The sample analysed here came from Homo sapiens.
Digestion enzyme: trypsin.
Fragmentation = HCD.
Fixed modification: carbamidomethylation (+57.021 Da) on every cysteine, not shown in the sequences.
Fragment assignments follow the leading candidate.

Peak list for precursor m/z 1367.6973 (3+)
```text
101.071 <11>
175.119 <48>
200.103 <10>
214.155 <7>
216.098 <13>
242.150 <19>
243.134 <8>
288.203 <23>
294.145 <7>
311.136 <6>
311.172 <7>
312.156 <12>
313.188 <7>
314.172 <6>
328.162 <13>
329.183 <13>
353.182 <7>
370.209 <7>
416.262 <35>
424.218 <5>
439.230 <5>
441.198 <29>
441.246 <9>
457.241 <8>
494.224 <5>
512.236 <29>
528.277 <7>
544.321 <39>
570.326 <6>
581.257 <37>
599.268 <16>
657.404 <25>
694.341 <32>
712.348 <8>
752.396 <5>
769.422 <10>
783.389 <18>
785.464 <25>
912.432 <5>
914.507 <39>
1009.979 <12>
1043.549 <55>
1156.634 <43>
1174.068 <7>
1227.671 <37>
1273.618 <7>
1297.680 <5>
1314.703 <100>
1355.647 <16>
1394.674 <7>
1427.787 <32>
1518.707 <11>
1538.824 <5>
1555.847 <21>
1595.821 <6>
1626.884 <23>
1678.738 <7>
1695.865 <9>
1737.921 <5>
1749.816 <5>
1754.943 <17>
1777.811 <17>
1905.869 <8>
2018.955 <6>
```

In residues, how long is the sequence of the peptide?
A total of 36 residues.

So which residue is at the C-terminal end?
R = arginine.

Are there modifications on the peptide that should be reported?
Yes. To report: cyclisation to pyroglutamate on the N-terminus.

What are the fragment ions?
175.119 is y1, 288.203 is y2, 416.262 is y3, 544.321 is y4, 657.404 is y5, 785.464 is y6, 914.507 is y7, 1043.549 is y8, 1156.634 is y9, 1227.671 is y10, 1314.703 is y11, 1427.787 is y12, 1555.847 is y13, 1626.884 is y14, 1754.943 is y15, 312.156 is b3, 441.198 is b4, 512.236 is b5, 599.268 is b6, 712.348 is b7, 783.389 is b8, 912.432 is b9, 1355.647 is b13, 1518.707 is b14, 1678.738 is b15, 1777.811 is b16, 1905.869 is b17, 2018.955 is b18, 1009.979 is b18 2+, 1174.068 is b21 2+, 1273.618 is b23 2+, 1297.680 is y11-NH3, 1538.824 is y13-NH3, 769.422 is y13-H2O 2+, 1737.921 is y15-NH3, 294.145 is b3-H2O, 494.224 is b5-H2O, 581.257 is b6-H2O, 694.341 is b7-H2O, 1749.816 is a16, 200.103 is int(QA), 214.155 is int(QL-CO), 216.098 is int(SQ), 242.150 is int(QL), 243.134 is int(LE), 311.172 is int(QLS-H2O), 313.188 is int(IQA), 314.172 is int(LEA), 328.162 is int(QAQ), 329.183 is int(QLS), 370.209 is int(QIQ), 441.246 is int(QIQA), 457.241 is int(QLSQ), 101.071 is Imm-Q

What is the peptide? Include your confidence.
(pyro)-QSLEASLAETEGRYCVQLSQIQAQISALEEQLQQIR
Match probability: 0.99